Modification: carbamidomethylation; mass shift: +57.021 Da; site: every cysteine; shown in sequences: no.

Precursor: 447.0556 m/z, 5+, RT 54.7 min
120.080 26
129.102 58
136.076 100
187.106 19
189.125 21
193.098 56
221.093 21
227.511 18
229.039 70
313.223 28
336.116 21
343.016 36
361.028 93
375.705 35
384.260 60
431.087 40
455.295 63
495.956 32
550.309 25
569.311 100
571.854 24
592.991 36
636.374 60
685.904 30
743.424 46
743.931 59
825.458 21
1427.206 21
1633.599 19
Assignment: KALAAAGYDVEKNNSRIKLGL
Certainty: more likely than not, 70%
Other contenders: KALAAAGYDVEKNNSRIKLGI (less likely, 30%)
Precursor neutral mass: 2230.242 Da
Fragment matches (top candidate):
136.076 → imm(Y)
189.125 → y2
193.098 → internal GY-CO
221.093 → internal GY
313.223 → b3
336.116 → internal GYD
384.260 → b4
455.295 → b5
495.956 → y13³⁺
550.309 → y14³⁺
569.311 → y15³⁺
571.854 → y10²⁺
592.991 → y16³⁺
636.374 → y11²⁺
685.904 → y12²⁺
743.424 → y13²⁺
743.931 → y13²⁺+i

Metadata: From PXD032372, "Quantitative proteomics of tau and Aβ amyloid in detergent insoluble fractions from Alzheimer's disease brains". Organism(s): Homo sapiens. Digestion: Lys-N. Acquisition details: instrument Orbitrap Eclipse, fragmentation HCD.